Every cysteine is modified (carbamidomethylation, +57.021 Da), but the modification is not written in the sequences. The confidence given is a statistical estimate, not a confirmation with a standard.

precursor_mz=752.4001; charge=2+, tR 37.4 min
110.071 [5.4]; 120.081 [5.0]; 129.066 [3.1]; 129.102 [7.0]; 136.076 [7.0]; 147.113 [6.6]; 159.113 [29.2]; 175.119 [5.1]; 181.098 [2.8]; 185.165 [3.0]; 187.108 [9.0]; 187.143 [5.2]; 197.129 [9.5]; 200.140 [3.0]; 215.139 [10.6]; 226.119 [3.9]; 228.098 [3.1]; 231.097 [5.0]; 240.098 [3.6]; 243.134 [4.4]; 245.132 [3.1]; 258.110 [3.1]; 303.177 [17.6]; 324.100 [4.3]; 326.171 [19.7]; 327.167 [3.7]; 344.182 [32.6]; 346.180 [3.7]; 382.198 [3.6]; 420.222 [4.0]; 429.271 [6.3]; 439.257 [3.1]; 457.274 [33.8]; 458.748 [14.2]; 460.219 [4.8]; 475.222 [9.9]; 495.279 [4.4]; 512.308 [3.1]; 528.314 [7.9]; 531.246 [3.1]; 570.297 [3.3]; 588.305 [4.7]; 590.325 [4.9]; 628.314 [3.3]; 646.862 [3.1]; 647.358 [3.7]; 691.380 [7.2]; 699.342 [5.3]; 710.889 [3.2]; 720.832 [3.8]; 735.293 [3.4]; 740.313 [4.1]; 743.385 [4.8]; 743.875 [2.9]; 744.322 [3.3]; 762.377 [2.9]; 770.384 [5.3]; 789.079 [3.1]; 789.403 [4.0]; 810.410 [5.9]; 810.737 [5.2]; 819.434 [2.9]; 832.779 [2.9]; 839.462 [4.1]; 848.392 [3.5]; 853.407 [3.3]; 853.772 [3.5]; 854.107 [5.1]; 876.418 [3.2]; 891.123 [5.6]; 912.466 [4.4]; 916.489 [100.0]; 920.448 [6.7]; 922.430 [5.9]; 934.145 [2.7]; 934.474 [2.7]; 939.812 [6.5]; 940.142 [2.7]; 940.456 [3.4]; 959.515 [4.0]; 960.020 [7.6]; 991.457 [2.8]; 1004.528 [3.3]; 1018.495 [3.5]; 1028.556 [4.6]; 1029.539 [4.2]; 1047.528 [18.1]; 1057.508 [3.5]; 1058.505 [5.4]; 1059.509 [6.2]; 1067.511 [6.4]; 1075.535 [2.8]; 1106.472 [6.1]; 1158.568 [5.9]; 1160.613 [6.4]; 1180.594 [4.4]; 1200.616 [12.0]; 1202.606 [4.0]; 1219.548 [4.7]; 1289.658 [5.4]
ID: ITELMPQYAPAAAK
Assignment confidence: 99%
Other candidates: none
Molecular formula: C68H110N16O20S
Calculated mass: 1502.7803 Da
Taxon: Scophthalmus maximus
Precursor neutral mass: 1502.786 Da
Order not shown by the fragments: I1-T2, L4-M5, P10-A13
Assignments:
129.102 → y1-H2O
136.076 → Imm-Y
147.113 → y1
187.143 → a2
197.129 → b2-H2O
200.140 → y2-H2O
215.139 → b2
226.119 → internal PQ
231.097 → internal TE
243.134 → internal EL
245.132 → internal LM
326.171 → b3-H2O
344.182 → b3
439.257 → b4-H2O
458.748 → y9²⁺
460.219 → internal PQYA
475.222 → internal TELM
528.314 → y6
570.297 → b5-H2O
588.305 → b5
691.380 → y7
743.385 → precursor-H2O²⁺
819.434 → y8
916.489 → y9
1047.528 → b9
1160.613 → y11
1289.658 → y12
Probable co-eluting peptide: HSELSEGISVLDDNGDAVGTSR, charge 3, m/z 753.36; its peaks: y1 175.119, y4 420.222, y6 590.325, y8 762.377, b8 853.407, y9 876.418, y11 1106.472, y12 1219.548

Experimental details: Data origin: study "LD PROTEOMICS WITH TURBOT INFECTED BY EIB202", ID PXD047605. organism=Scophthalmus maximus. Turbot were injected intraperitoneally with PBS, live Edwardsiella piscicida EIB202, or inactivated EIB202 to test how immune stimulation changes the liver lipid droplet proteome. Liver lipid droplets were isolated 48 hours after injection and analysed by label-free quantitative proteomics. The sample: material: liver lipid droplets; time: 48 hours post-injection; treatment: PBS injection (control). Protease for the digest: trypsin. Spectra from Q Exactive HF, fragmentation method HCD.